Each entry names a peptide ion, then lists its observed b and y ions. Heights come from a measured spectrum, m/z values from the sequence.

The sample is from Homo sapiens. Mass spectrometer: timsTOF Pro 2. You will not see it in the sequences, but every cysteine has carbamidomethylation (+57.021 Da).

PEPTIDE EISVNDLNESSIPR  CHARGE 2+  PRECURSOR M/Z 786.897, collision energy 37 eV
658.3043 55 b6
771.3883 65 b7
1014.4738 37 b9
1030.5164 100 y9
1144.5593 35 y10
1330.6598 56 y12

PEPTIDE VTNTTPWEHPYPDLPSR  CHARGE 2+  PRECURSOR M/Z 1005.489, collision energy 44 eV
472.2878 67 y4
684.3675 100 y6
929.4363 54 b8
944.4836 57 y8
1066.4952 52 b9
1163.5480 79 b10
1493.7172 27 y12

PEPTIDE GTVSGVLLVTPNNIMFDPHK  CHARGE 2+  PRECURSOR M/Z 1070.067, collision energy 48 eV
381.2245 79 y3
402.1983 100 b5
496.2514 73 y4
501.2668 56 b6
614.3508 16 b7
727.4349 84 b8
774.3604 73 y6
826.5033 40 b9
927.5510 68 b10
1212.5830 30 y10
1313.6307 69 y11
1412.6991 66 y12
1525.7832 51 y13
1638.8672 33 y14

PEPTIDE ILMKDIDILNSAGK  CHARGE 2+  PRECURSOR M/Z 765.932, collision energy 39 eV
227.1754 44 b2
476.2463 68 y5
589.3304 48 y6
601.3378 47 b5
702.4145 72 y7
714.4219 67 b6
817.4414 100 y8
829.4488 51 b7
930.5255 52 y9
942.5328 61 b8
1045.5524 77 y10
1055.6169 43 b9
1169.6599 39 b10
1173.6473 42 y11
1256.6919 40 b11
1304.6879 65 y12
1327.7290 74 b12
1417.7720 61 y13

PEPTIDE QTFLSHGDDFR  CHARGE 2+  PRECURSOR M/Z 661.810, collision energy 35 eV
322.1874 100 y2
377.1819 24 b3
437.2143 31 y3
577.2980 37 b5
609.2627 13 y5
714.3569 45 b6
746.3217 55 y6
833.3536 34 y7
886.4053 7 b8
946.4377 51 y8
1001.4323 35 b9
1093.5061 34 y9
1194.5538 38 y10

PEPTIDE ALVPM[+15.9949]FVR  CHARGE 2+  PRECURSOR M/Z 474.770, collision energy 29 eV
421.2558 72 y3
568.2912 100 y4
665.3439 93 y5
675.3535 15 b6
764.4124 62 y6

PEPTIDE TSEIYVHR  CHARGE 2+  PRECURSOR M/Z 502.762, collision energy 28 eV
312.1779 28 y2
318.1296 54 b3
411.2463 28 y3
431.2137 45 b4
574.3096 30 y4
594.2770 22 b5
687.3937 100 y5
816.4363 25 y6
830.4043 27 b7
903.4683 28 y7

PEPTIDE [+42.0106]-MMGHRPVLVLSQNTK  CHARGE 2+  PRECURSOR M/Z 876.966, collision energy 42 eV
248.1605 100 y2
490.2620 13 y4
577.2940 59 y5
655.2803 36 b5
690.3781 38 y6
789.4465 12 y7
851.4015 42 b7
902.5306 24 y8
964.4855 39 b8
1063.5540 28 b9
1176.6381 78 b10
1263.6700 69 b11
1391.7286 45 b12
1505.7716 34 b13

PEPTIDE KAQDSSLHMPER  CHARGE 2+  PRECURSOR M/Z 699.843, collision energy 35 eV
328.1979 52 b3
617.2889 100 b6
669.3137 89 y5
869.4298 58 y7
956.4619 44 y8
998.4724 82 b9
1071.4888 41 y9

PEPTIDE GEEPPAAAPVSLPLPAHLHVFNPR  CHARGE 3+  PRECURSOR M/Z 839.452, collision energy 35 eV
413.1667 57 b4
510.2195 21 b5
533.2831 40 y4
581.2566 32 b6
652.2937 21 b7
699.3937 50 y12(2+)
723.3308 52 b8
755.9357 48 y13(2+)
817.9305 43 b17(2+)
874.4725 44 b18(2+)
882.4944 18 y7
897.5123 55 y16(2+)
933.0309 100 y17(2+)
968.5494 56 y18(2+)
1006.4840 29 b11
1052.5944 39 y20(2+)
1101.1207 61 y21(2+)